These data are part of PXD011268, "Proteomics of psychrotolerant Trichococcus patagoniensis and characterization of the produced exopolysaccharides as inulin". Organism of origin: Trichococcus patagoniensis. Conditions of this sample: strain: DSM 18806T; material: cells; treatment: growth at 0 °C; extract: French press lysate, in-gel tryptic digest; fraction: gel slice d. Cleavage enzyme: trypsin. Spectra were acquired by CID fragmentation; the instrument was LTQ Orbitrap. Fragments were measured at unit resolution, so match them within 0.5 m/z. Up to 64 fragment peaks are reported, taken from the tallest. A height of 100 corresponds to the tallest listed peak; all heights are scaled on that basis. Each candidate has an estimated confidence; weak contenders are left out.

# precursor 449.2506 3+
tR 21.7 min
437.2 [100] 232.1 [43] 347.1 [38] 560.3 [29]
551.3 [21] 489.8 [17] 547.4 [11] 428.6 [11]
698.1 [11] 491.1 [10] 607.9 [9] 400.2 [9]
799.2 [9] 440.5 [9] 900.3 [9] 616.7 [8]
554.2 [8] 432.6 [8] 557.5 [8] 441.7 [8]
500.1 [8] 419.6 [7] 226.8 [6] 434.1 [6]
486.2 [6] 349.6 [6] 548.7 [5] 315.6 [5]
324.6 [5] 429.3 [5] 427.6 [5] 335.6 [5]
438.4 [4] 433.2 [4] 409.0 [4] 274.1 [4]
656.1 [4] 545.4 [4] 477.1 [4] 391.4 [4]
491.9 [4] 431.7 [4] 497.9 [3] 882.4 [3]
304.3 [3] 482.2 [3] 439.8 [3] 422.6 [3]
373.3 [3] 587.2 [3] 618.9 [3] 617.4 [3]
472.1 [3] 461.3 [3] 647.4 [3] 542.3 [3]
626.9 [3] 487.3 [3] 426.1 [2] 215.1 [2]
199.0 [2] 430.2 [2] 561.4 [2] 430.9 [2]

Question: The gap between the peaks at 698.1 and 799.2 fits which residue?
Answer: Spacing 101.1 -> threonine (T), residue mass 101.0.

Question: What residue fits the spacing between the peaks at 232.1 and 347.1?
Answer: The interval measures 115.0 and matches aspartate (D), residue mass 115.0.

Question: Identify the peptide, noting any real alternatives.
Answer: ILKDLDTTVDGR - 99%

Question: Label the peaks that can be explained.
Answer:
- y2, 232.1
- y3, 347.1
- y6++, 324.6
- y10++, 560.3
- y11++, 616.7
- b6, 698.1
- b6++, 349.6
- b7, 799.2
- b7++, 400.2
- b8, 900.3
- y10-H2O++, 551.3
- y11-H2O++, 607.9
- b9-H2O++, 491.1
- a2, 199.0

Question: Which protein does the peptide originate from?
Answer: Hypoxanthine phosphoribosyltransferase (C8U37_10339, A0A2T5IP94), residues 82 to 93.

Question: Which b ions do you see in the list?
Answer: b6, b7 and b8.

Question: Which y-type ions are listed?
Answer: y2, y3, y6, y10 and y11.

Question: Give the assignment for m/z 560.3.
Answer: m/z 560.3 represents y10++, namely the last 10 residues (KDLDTTVDGR), charge 2+.